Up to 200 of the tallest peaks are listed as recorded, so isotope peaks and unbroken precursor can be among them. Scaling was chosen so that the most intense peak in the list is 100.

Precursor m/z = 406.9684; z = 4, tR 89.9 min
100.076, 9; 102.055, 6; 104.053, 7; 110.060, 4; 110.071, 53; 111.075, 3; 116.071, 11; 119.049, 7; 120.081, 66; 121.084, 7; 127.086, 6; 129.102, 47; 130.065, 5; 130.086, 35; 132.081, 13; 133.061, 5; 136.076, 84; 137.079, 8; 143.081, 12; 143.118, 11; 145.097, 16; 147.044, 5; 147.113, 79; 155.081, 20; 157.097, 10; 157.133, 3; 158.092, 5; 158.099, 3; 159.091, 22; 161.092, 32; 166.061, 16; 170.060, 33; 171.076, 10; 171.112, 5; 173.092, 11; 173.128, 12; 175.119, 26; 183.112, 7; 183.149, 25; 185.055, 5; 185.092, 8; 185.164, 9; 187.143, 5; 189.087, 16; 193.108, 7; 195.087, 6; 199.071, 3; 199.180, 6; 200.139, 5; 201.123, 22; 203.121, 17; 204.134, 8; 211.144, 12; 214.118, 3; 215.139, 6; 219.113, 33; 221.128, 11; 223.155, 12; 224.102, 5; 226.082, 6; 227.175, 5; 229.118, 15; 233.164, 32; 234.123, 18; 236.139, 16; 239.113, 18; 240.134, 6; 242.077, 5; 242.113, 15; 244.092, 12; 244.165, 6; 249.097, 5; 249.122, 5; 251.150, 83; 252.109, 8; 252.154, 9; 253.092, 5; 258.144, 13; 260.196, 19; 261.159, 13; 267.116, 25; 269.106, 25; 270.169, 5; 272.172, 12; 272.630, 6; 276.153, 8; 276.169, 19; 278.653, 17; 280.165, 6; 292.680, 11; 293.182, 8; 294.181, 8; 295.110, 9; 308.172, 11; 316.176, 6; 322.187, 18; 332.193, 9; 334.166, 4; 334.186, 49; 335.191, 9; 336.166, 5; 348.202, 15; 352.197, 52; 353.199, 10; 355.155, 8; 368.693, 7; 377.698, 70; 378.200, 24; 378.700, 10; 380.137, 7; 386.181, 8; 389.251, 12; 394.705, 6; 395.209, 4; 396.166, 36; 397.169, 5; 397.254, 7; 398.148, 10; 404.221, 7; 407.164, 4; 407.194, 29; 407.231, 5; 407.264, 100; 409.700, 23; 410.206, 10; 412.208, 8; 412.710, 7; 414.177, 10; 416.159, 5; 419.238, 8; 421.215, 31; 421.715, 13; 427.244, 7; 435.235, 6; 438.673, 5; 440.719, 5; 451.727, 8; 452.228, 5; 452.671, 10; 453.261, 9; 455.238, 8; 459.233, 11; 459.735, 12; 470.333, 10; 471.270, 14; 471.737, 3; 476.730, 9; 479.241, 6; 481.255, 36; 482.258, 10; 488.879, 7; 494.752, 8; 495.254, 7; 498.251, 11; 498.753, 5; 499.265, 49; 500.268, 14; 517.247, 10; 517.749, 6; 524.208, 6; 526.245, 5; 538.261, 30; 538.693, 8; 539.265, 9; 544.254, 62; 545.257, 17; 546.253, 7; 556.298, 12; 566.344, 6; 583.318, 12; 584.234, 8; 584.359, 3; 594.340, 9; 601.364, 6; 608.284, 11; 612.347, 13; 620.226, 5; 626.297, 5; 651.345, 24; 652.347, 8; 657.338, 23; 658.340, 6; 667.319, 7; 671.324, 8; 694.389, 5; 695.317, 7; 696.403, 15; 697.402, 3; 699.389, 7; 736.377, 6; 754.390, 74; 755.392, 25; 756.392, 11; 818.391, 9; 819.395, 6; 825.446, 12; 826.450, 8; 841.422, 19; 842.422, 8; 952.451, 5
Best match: IHTFIATSPIHMEK
How sure: 0.99
Modifications: none | Molecular formula: C74H117N19O20S | Theoretical neutral mass: 1623.8443 Da | Share of listed intensity explained: 51% | Bond coverage: 11 of 13 | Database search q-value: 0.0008 | Neutral mass: 1623.844 Da
Interpreted peaks:
- b2, 251.150
- y1, 147.113
- y6, 754.390
- y6^2, 377.698
- imm. F, 120.081
- y4, 544.254
- imm. H, 110.071
- b3, 352.197
- b4, 499.265
- b3-H2O, 334.186
- y1-H2O, 129.102
- b4-H2O, 481.255
- y1-NH3, 130.086
- internal FI-CO, 233.164
- internal TS-CO, 161.092
- y7^2, 421.215
- internal PI-CO, 183.149
- y6 iso1, 755.392
- internal HM, 269.106
- y6^2 iso1, 378.200
- y5, 657.338
- internal AT-H2O, 155.081
- y7, 841.422
- internal HT, 239.113
- y4 iso1, 545.257
- internal AT-CO, 145.097
- internal TS, 189.087
- internal PIH, 348.202
- b4 iso1, 500.268
- a4, 471.270
- y2-H2O, 258.144
- y7^2 iso1, 421.715
- b5, 612.347
- internal FI, 261.159
- a2, 223.155
- internal PI, 211.144
- y9-H2O^2, 498.251
- y6 iso2, 756.392
- internal AT, 173.092
- internal TF-CO, 221.128
- internal PIHME, 608.284
- b4-H2O iso1, 482.258
- internal SP-CO, 157.097
- b3 iso1, 353.199
- internal TS-H2O, 171.076
- internal HME, 398.148
- y6^2 iso2, 378.700
- b5-H2O, 594.340
- b2 iso1, 252.154
- b3-H2O iso1, 335.191
- y7 iso1, 842.422
- internal SP, 185.092
- y7-H2O^2, 412.208
- y2, 276.153
- internal HTF, 386.181
- imm. F iso1, 121.084
- y7-H2O^2 iso1, 412.710
- y6-H2O^2, 368.693
- internal HME-H2O, 380.137
- imm. M, 104.053
- internal SPIH, 435.235
- imm. E, 102.055
- internal PIHM, 479.241
- y5 iso1, 658.340
- y6-H2O, 736.377
- y4^2, 272.630
- internal TF, 249.122
- y9-H2O^2 iso1, 498.753
- y4-H2O, 526.245
- y8^2, 471.737
- internal SP-CO iso1, 158.099
- imm. H iso1, 111.075

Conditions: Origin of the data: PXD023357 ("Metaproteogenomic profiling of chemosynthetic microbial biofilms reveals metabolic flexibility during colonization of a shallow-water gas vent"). Experimental condition: organism: microbial mat metagenome (Epsilon- and Gammaproteobacteria); material: filamentous microbial biofilm; setting: shallow-water marine gas vent, about 3 m depth; extract: total protein, Laemmli buffer and urea, in-gel trypsin digest; method: label-free nanoLC-MS/MS, C18, Q Exactive HF, data-dependent acquisition. Peptides were generated by digestion with trypsin.